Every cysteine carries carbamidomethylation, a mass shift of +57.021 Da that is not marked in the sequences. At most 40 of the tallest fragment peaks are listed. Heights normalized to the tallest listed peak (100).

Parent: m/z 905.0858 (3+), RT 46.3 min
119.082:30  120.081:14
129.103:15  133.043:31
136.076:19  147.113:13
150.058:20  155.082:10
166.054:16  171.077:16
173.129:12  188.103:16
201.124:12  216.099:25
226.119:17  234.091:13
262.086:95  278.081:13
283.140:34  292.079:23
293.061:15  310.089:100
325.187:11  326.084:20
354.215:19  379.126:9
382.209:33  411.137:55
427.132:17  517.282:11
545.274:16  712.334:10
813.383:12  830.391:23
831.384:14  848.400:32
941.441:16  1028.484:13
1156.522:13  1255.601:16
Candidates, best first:
1) GPQVYTMAPPKEEMTQSQVSITCM	probable
Elemental formula: C114H185N29O39S4
Backbone bonds with an ion: 8 of 23
Order not shown by the fragments: G1-P2, T6-A8, P9-I21
Annotated peaks: C(cam) immonium (133.043); Y immonium (136.076); y1 (150.058); b2 (155.082); b3 (283.140); y2-H2O (292.079); y2 (310.089); internal PQV (325.187); a4 (354.215); b4 (382.209); y3 (411.137); b5 (545.274); internal PPKEEM (712.334); b8-H2O (830.391); b8 (848.400)

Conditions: The sample was prepared from Homo sapiens. Recorded for this sample: strain: BT-549; material: cells; genotype: Flag-STING expression; treatment: anti-Flag immunoprecipitation. Proteolysis was carried out with trypsin. Instrument: LTQ Orbitrap Elite, HCD.